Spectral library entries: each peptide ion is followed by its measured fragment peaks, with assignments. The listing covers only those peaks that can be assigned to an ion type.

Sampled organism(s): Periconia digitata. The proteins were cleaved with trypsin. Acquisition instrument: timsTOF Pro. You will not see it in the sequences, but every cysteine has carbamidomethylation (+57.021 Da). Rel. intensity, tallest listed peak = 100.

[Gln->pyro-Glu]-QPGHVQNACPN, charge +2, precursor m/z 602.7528
Ion at 230.11, int. 9 <y2>
Ion at 390.14, int. 6 <y3>
Ion at 403.17, int. 3 <b4>
Ion at 408.19, int. 3 <b8++>
Ion at 502.23, int. 10 <b5>
Ion at 536.74, int. 5 <b10++>
Ion at 630.29, int. 16 <b6>
Ion at 744.34, int. 33 <b7>
Ion at 787.38, int. 4 <a8>
Ion at 798.34, int. 8 <b8-NH3>
Ion at 815.38, int. 60 <b8>
Ion at 947.41, int. 27 <a9>
Ion at 958.38, int. 10 <b9-NH3>
Ion at 975.41, int. 100 <b9>
Confidence in the match: firm, 99%

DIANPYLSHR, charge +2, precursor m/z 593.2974
Ion at 229.12, int. 2 <b2>
Ion at 300.15, int. 2 <b3>
Ion at 399.20, int. 5 <y3>
Ion at 414.19, int. 2 <b4>
Ion at 443.73, int. 3 <y7++>
Ion at 470.73, int. 2 <y8-NH3++>
Ion at 479.24, int. 7 <y8++>
Ion at 511.25, int. 3 <b5>
Ion at 512.29, int. 7 <y4>
Ion at 584.79, int. 9 <parent-NH3++>
Ion at 675.35, int. 7 <y5>
Ion at 772.40, int. 100 <y6>
Ion at 787.39, int. 3 <b7>
Ion at 869.43, int. 4 <y7-NH3>
Ion at 886.45, int. 30 <y7>
Ion at 957.48, int. 36 <y8>
Ion at 1070.56, int. 2 <y9>
Ion at 1185.59, int. 33 <parent>
Confidence in the match: firm, 99%

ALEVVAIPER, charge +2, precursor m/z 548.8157
Ion at 310.17, int. 1 <int. EVV-H2O>
Ion at 314.17, int. 14 <b3>
Ion at 328.18, int. 2 <int. EVV>
Ion at 342.20, int. 2 <int. LEV>
Ion at 384.18, int. 7 <y3-NH3>
Ion at 399.22, int. 3 <int. EVVA>
Ion at 401.21, int. 21 <y3>
Ion at 413.24, int. 9 <b4>
Ion at 494.29, int. 1 <b5-H2O>
Ion at 512.30, int. 4 <b5>
Ion at 514.29, int. 21 <y4>
Ion at 583.34, int. 4 <b6>
Ion at 585.33, int. 65 <y5>
Ion at 684.40, int. 100 <y6>
Ion at 783.47, int. 61 <y7>
Ion at 894.50, int. 5 <y8-H2O>
Ion at 912.51, int. 50 <y8>
Confidence in the match: firm, 99%

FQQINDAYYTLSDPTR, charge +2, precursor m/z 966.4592
Ion at 373.22, int. 3 <y3>
Ion at 404.19, int. 5 <b3>
Ion at 488.24, int. 3 <y4>
Ion at 517.27, int. 4 <b4>
Ion at 575.27, int. 8 <y5>
Ion at 631.31, int. 1 <b5>
Ion at 688.36, int. 6 <y6>
Ion at 746.34, int. 3 <b6>
Ion at 789.41, int. 16 <y7>
Ion at 800.36, int. 3 <b7-NH3>
Ion at 952.47, int. 15 <y8>
Ion at 980.44, int. 5 <b8>
Ion at 1115.53, int. 3 <y9>
Ion at 1143.50, int. 3 <b9>
Ion at 1186.56, int. 3 <y10>
Ion at 1301.59, int. 3 <y11>
Ion at 1415.64, int. 7 <y12>
Ion at 1528.71, int. 3 <y13>
Ion at 1931.91, int. 100 <parent>
Confidence in the match: firm, 99%